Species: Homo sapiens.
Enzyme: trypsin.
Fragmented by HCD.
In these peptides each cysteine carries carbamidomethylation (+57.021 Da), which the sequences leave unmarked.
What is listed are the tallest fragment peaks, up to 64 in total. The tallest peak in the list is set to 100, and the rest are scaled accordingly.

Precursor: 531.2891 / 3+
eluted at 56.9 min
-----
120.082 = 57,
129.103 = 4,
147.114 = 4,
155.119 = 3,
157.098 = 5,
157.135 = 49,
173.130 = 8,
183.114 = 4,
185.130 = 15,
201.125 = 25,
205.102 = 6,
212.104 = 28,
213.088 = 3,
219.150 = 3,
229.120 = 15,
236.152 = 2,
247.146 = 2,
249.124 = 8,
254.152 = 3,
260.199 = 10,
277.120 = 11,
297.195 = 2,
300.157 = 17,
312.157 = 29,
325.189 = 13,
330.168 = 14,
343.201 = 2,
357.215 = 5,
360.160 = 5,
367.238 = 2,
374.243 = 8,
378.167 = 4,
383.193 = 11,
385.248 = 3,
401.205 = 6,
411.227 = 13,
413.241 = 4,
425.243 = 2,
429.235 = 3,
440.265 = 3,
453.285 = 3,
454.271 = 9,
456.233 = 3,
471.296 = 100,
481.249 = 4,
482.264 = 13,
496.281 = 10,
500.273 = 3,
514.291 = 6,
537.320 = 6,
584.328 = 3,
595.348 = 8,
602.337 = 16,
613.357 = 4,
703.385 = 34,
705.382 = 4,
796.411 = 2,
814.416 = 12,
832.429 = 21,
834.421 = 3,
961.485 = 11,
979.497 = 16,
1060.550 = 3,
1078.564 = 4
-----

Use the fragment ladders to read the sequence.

Converting the precursor at m/z 531.2891 (3+) to neutral mass gives 1590.845 Da.

y ladder, starting at 19.018 for water plus a proton, read from the C-terminus:
y1 147.114: +128.096 = K
y2 260.199: +113.085 = L/I
y3 374.243: +114.044 = N
y4 471.296: +97.053 = P
y5 602.337: +131.041 = M
y6 703.385: +101.048 = T
y7 832.429: +129.044 = E
y8 979.497: +147.068 = F
y9 1078.564: +99.067 = V
Taking the last y ion from MH+ leaves 513.29 = unidentified residues

b ladder as read from the N-terminus, with a proton (1.007) as the base:
b2 185.130: +184.123 = a gap that could be A + L/I
b3 300.157: +115.027 = D
b4 413.241: +113.084 = L/I
b5 514.291: +101.050 = T
b6 613.357: +99.066 = V

From these steps alone: <gap 184.123>DLTVFETMPNLK. I and L are not distinguished.

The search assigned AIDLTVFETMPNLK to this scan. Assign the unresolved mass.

AI weighs 184.121, for the gap of 184.123.
Calculated mass 1590.833 Da; observed 1590.845 Da.

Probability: 0.99
Fragment matches: 120.082 (immonium F), 129.103 (y1-18), 147.114 (y1), 157.135 (a2), 173.130 (int(TV-28)), 183.114 (int(TV-18)), 185.130 (b2), 201.125 (int(TV)), 212.104 (int(PN)), 219.150 (int(VF-28)), 229.120 (int(ID)), 236.152 (y4(2+)), 247.146 (int(VF)), 249.124 (int(FE-28)), 260.199 (y2), 277.120 (int(FE)), 300.157 (b3), 312.157 (int(DLT-18)), 325.189 (int(PNL)), 330.168 (int(DLT)), 357.215 (y3-17), 360.160 (int(FET-18)), 374.243 (y3), 378.167 (int(FET)), 385.248 (a4), 413.241 (b4), 429.235 (int(DLTV)), 453.285 (y4-18), 454.271 (y4-17), 456.233 (int(MPNL)), 471.296 (y4), 481.249 (y8-18(2+)), 496.281 (b5-18), 514.291 (b5), 595.348 (b6-18), 602.337 (y5), 613.357 (b6), 703.385 (y6), 814.416 (y7-18), 832.429 (y7), 961.485 (y8-18), 979.497 (y8), 1060.550 (y9-18), 1078.564 (y9)